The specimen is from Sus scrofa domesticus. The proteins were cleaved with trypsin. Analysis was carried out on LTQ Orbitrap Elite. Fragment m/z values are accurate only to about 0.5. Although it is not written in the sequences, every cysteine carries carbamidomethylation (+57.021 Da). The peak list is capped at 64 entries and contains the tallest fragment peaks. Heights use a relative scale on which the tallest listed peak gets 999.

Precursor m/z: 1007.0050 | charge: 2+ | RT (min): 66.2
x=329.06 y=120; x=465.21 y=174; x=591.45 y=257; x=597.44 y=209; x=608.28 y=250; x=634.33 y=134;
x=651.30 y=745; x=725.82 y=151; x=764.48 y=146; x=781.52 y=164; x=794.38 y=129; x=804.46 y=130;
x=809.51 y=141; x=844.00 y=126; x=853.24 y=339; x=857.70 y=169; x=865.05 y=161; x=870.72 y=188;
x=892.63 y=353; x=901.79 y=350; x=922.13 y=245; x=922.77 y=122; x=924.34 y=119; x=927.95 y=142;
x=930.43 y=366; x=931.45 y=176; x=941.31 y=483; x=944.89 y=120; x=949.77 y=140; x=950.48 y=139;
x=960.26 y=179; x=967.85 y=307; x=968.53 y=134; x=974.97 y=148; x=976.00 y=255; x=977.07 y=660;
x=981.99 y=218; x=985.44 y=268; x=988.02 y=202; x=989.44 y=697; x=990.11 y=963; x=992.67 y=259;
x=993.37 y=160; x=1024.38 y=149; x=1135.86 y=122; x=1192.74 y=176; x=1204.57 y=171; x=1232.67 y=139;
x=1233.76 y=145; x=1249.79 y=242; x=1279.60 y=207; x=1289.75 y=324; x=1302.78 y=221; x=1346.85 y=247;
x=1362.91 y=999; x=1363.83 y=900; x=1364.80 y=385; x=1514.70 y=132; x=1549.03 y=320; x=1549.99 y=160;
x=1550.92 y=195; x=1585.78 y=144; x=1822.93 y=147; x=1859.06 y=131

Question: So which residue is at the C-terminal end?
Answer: Arginine [R].

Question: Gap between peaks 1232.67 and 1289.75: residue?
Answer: Subtraction gives 57.08, which matches the residue mass of glycine (G) (57.02).

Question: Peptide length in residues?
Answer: Number of residues: 22.

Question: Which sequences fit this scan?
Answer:
1) HGNRGEP(ox)GPAGSVGPAGAVGPR	0.90

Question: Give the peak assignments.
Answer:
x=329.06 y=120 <n/a>; x=465.21 y=174 <b4>; x=591.45 y=257 <n/a>; x=597.44 y=209 <n/a>; x=608.28 y=250 <n/a>; x=634.33 y=134 <b6-NH3>;
x=651.30 y=745 <b6>; x=725.82 y=151 <n/a>; x=764.48 y=146 <b7>; x=781.52 y=164 <y9>; x=794.38 y=129 <n/a>; x=804.46 y=130 <b8-NH3>;
x=809.51 y=141 <n/a>; x=844.00 y=126 <n/a>; x=853.24 y=339 <y19++>; x=857.70 y=169 <n/a>; x=865.05 y=161 <n/a>; x=870.72 y=188 <n/a>;
x=892.63 y=353 <n/a>; x=901.79 y=350 <n/a>; x=922.13 y=245 <n/a>; x=922.77 y=122 <n/a>; x=924.34 y=119 <n/a>; x=927.95 y=142 <n/a>;
x=930.43 y=366 <n/a>; x=931.45 y=176 <n/a>; x=941.31 y=483 <n/a>; x=944.89 y=120 <n/a>; x=949.77 y=140 <n/a>; x=950.48 y=139 <n/a>;
x=960.26 y=179 <n/a>; x=967.85 y=307 <y11>; x=968.53 y=134 <n/a>; x=974.97 y=148 <n/a>; x=976.00 y=255 <n/a>; x=977.07 y=660 <n/a>;
x=981.99 y=218 <n/a>; x=985.44 y=268 <n/a>; x=988.02 y=202 <n/a>; x=989.44 y=697 <b10>; x=990.11 y=963 <n/a>; x=992.67 y=259 <n/a>;
x=993.37 y=160 <n/a>; x=1024.38 y=149 <n/a>; x=1135.86 y=122 <n/a>; x=1192.74 y=176 <y14>; x=1204.57 y=171 <n/a>; x=1232.67 y=139 <b13>;
x=1233.76 y=145 <n/a>; x=1249.79 y=242 <y15>; x=1279.60 y=207 <n/a>; x=1289.75 y=324 <b14>; x=1302.78 y=221 <n/a>; x=1346.85 y=247 <n/a>;
x=1362.91 y=999 <y16>; x=1363.83 y=900 <y16 isotope>; x=1364.80 y=385 <n/a>; x=1514.70 y=132 <b17>; x=1549.03 y=320 <y18>; x=1549.99 y=160 <y18 isotope>;
x=1550.92 y=195 <n/a>; x=1585.78 y=144 <b18>; x=1822.93 y=147 <n/a>; x=1859.06 y=131 <y21-NH3>